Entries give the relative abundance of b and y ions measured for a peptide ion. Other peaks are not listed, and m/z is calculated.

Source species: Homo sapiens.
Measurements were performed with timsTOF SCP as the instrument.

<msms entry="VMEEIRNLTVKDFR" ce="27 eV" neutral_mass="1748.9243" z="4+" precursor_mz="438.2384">
<mass_to_charge>322.187 437.214 565.309 631.372 664.378 695.894 760.415 765.425 872.429 992.552</mass_to_charge>
<y>92 23 15 61 35 44 100 16 7 32</y>
<assignment>"y2" "y3" "y4" "y10(2+)" "y5" "y11(2+)" "y12(2+)" "y6" "b7" "y8"</assignment>
</msms>

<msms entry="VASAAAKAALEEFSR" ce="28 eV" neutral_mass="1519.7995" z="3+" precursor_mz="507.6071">
<mass_to_charge>262.151 409.219 525.783 538.262 561.301 596.820 599.351 667.305 675.854 711.373 780.389 851.426 922.463 1050.558 1121.595</mass_to_charge>
<y>36 49 71 65 58 31 11 60 67 100 54 71 47 24 10</y>
<assignment>"y2" "y3" "y9(2+)" "y4" "y10(2+)" "y11(2+)" "b7" "y5" "y13(2+)" "y14(2+)" "y6" "y7" "y8" "y9" "y10"</assignment>
</msms>

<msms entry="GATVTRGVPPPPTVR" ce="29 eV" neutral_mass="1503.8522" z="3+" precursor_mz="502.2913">
<mass_to_charge>285.174 329.182 333.700 382.227 420.240 430.230 472.288 569.341 586.331 588.846 638.380 643.352 666.393 688.904 724.423 742.421 763.446 839.473 919.536</mass_to_charge>
<y>79 15 55 55 59 32 78 100 7 8 80 41 69 43 6 45 28 15 22</y>
<assignment>"y5(2+)" "b4" "y6(2+)" "y7(2+)" "b9(2+)" "b5" "y4" "y5" "b6" "y11(2+)" "y12(2+)" "b7" "y6" "y13(2+)" "y14(2+)" "b8" "y7" "b9" "y9"</assignment>
</msms>

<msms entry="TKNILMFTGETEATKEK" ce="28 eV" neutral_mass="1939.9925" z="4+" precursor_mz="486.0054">
<mass_to_charge>404.250 457.277 503.773 505.298 547.272 570.361 576.335 935.468 992.490</mass_to_charge>
<y>55 39 100 33 16 93 50 49 16</y>
<assignment>"y3" "b4" "b9(2+)" "y4" "y10(2+)" "b5" "y5" "y8" "y9"</assignment>
</msms>

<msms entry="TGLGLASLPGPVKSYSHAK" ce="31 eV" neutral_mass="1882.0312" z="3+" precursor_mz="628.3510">
<mass_to_charge>272.160 329.182 442.241 442.266 460.253 585.817 642.359 685.875 713.419 721.394 721.406 806.446 1073.574 1170.627</mass_to_charge>
<y>61 100 52 37 49 72 19 80 9 57 50 63 8 51</y>
<assignment>"b3" "b4" "y4" "b5" "y8(2+)" "y11(2+)" "y12(2+)" "y13(2+)" "b8" "y14(2+)" "b15(2+)" "y16(2+)" "y10" "y11"</assignment>
</msms>